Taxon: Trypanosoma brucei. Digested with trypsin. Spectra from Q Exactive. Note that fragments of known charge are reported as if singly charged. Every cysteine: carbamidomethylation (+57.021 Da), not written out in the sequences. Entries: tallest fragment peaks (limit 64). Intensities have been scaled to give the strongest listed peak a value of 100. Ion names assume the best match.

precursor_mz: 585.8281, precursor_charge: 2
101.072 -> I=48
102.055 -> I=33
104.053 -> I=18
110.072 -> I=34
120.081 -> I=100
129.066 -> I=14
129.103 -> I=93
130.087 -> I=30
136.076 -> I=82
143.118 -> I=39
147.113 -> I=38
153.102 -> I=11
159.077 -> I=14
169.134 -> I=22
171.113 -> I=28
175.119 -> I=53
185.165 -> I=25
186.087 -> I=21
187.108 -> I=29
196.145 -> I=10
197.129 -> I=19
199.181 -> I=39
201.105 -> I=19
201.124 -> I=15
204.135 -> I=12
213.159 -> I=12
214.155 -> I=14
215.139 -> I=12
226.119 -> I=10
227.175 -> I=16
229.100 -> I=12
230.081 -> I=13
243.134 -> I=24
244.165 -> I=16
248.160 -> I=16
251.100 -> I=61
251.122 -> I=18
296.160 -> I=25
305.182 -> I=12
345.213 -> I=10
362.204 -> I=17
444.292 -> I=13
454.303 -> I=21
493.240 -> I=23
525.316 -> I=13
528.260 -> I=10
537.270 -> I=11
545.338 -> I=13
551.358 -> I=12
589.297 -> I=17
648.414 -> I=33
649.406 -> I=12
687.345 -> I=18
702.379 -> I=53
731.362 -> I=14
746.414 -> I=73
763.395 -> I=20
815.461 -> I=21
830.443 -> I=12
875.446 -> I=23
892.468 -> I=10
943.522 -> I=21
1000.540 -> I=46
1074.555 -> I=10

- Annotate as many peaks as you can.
  y1 = 175.119; y5 = 589.297; y6 = 702.379; y7 = 815.461; y8 = 943.522; y9 = 1000.540; b2 = 171.113; b2-H2O = 153.102; a2 = 143.118; imm Q = 101.072; imm E = 102.055

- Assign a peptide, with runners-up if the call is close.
  AVGQIIEEVGR (99%)